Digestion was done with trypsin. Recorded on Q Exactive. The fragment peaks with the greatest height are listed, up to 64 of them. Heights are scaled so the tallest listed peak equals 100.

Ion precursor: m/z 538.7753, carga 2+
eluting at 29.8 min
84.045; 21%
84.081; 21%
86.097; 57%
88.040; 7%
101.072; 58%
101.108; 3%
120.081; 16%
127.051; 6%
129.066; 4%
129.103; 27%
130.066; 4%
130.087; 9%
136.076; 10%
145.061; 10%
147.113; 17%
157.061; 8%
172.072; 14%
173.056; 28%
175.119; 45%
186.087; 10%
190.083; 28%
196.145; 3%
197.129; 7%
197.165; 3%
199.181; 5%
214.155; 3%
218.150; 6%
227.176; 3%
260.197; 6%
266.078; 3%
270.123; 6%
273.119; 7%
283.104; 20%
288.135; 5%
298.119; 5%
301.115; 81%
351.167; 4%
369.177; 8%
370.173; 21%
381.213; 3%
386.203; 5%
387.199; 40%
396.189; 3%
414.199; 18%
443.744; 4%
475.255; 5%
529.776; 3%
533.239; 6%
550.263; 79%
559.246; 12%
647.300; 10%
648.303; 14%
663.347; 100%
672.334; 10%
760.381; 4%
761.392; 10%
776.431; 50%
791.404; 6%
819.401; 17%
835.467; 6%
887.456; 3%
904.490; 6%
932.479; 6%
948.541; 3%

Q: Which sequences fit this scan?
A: DGQIIYPDR
Probability correct: 99%

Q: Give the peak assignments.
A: 175.119 = y1+ | 387.199 = y3+ | 550.263 = y4+ | 663.347 = y5+ | 776.431 = y6+ | 904.490 = y7+ | 173.056 = b2+ | 301.115 = b3+ | 414.199 = b4+ | 370.173 = y3-NH3+ | 533.239 = y4-NH3+ | 887.456 = y7-NH3+ | 443.744 = y7-H2O++ | 283.104 = b3-H2O+ | 396.189 = b4-H2O+ | 672.334 = b6-H2O+ | 88.040 = a1+ | 145.061 = a2+ | 273.119 = a3+ | 386.203 = a4+ | 186.087 = int GQ | 199.181 = int II-CO | 227.176 = int II | 84.045 = Q-NH3 immonium | 86.097 = L/I immonium | 101.072 = Q immonium | 136.076 = Y immonium

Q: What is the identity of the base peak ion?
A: The signal at m/z 663.347 corresponds to y5+, namely the last 5 residues (IYPDR), charge 1+.

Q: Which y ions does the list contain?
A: y1, y3, y4, y5, y6 and y7.

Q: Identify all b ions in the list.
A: b2, b3 and b4.

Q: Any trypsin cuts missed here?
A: It has none.